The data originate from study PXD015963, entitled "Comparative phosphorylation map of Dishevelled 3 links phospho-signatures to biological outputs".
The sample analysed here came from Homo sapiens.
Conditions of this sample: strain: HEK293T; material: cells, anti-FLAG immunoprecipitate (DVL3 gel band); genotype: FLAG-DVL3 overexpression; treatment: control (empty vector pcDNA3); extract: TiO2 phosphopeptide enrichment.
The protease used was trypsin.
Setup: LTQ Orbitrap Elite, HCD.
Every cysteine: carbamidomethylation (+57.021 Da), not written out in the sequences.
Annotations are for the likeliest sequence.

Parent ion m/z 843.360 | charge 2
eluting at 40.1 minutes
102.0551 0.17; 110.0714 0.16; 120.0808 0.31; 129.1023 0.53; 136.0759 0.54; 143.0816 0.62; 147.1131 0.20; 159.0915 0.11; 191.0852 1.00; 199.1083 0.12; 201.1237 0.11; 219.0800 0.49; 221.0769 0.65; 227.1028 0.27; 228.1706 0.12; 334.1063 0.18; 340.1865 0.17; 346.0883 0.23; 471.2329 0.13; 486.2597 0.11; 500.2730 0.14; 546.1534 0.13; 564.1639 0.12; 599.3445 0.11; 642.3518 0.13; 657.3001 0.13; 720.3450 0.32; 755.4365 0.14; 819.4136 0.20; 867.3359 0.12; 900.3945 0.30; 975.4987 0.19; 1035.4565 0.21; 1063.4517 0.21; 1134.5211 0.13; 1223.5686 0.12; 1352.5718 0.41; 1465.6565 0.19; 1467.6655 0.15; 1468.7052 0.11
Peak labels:
221.0769 → y2 +SD
720.3450 → y6
819.4136 → y7 +V
975.4987 → y9 +GV
1467.6655 → y13
219.0800 → b2 +SM
334.1063 → b3 +D
564.1639 → b5 +DD
867.3359 → b8 +FGV
1352.5718 → b12
1465.6565 → b13 +I
546.1534 → b5-H2O
191.0852 → a2
201.1237 → internal IS
228.1706 → internal VK
346.0883 → internal DDD
486.2597 → internal VKEE
500.2730 → internal KEEI
102.0551 → imm(E)
120.0808 → imm(F)
Best candidate: SMDDDFGVVKEEISD (confidence 0.99)
Chemical formula: C70H108N16O30S
Share of listed intensity explained: 55%
Bond coverage: 8 of 14
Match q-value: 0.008
Protein match: Segment polarity protein dishevelled homolog DVL-3 (DVL3, Q92997)
Position in protein: 48-62
Neutral mass: 1684.705 Da
Cleavage: one end was not made by the enzyme
Order taken from the database: S1-M2, G7-V8, K10-E12, S14-D15